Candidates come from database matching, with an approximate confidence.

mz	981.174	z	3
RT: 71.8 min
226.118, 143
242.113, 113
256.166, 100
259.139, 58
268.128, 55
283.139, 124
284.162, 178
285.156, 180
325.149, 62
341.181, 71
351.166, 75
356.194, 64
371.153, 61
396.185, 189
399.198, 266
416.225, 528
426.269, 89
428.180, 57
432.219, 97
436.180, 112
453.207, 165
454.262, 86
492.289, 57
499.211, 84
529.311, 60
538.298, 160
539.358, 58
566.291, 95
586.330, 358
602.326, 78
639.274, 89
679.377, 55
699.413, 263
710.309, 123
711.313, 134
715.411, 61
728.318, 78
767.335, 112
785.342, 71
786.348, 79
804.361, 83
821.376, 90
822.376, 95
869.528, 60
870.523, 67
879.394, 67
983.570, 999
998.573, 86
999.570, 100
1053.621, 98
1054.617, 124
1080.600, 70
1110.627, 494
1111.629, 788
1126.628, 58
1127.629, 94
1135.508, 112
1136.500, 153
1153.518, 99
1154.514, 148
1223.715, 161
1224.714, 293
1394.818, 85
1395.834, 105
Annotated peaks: y4 (416.225) | y12 (1110.627) | y6 (586.330) | y4-NH3 (399.198) | y7 (699.413) | internal-P[Oxidation]GPQ (396.185) | y6-NH3 2+ (285.156) | internal-P[Oxidation]GI (284.162) | internal-P[Oxidation]GPQG (453.207) | y13 (1223.715) | internal-AGP (226.118) | y11 iso1 (1054.617) | internal-GPQ (283.139) | b9-H2O (710.309) | b3 (242.113) | b10-H2O (767.335) | b14-H2O (1135.508) | b14 (1153.518) | y11 (1053.621) | internal-P[Oxidation]GPQGL (566.291) | b8-H2O (639.274) | b6 (499.211) | b9 (728.318) | b10 (785.342) | internal-GPP[Oxidation]G (325.149) | y9 (869.528) | y5 (529.311) | b5 (428.180) | internal-GPP[Oxidation] (268.128)
Plausible peptides: {"GPSGEAGTAGPP[Oxidation]GTP[Oxidation]GPQGLLGAP[Oxidation]GILGLPGSR": "35%"}

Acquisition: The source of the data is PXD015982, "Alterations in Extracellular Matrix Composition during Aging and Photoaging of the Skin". Organism: Homo sapiens. Cryo-milled skin was extracted step-wise into a cellular fraction (NaCl/CHAPS), a soluble ECM fraction (chaotrope) and an insoluble ECM fraction (CNBr digest). Each fraction was digested by FASP with trypsin and analysed by nanoLC C18 120-min gradient on an LTQ Orbitrap Velos with top-20 CID. Sample conditions: material: skin, forearm (sun-exposed); extract: insoluble ECM fraction (CNBr digest). Protease used: trypsin. Data acquired on LTQ Orbitrap Velos.